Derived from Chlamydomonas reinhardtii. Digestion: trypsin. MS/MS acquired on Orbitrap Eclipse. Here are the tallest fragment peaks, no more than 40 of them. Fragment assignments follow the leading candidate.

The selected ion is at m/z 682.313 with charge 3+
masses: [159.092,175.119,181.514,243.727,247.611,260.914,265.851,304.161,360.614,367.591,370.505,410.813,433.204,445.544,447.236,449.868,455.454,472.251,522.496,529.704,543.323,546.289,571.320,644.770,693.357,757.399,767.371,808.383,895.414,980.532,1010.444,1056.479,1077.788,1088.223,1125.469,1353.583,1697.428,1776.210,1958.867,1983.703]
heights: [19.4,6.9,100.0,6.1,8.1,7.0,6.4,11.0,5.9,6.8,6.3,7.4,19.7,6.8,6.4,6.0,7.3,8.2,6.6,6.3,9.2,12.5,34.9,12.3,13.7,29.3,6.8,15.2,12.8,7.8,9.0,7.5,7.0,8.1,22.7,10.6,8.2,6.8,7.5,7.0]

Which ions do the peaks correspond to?
175.12 -> y_1, 304.16 -> y_2, 433.20 -> y_3, 546.29 -> y_4, 693.36 -> y_5, 808.38 -> y_6, 895.41 -> y_7, 1010.44 -> y_8, 1125.47 -> y_9, 644.77 -> y_10^2+, 472.25 -> b_4, 571.32 -> b_5, 757.40 -> b_6, 543.32 -> a_5, 159.09 -> Imm-W

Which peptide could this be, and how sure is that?
  SREVVWYDDSDFLEER	almost certain

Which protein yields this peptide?
Uncharacterized protein (CHLRE_09g396800v5, A0A2K3DD56), residues 225 to 240.

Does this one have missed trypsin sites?
1, namely after R2.

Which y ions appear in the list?
y1, y2, y3, y4, y5, y6, y7, y8, y9 and y10.

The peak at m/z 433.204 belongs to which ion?
The peak at m/z 433.204 is the ion y_3, which here means the last 3 residues (EER), charge 1+.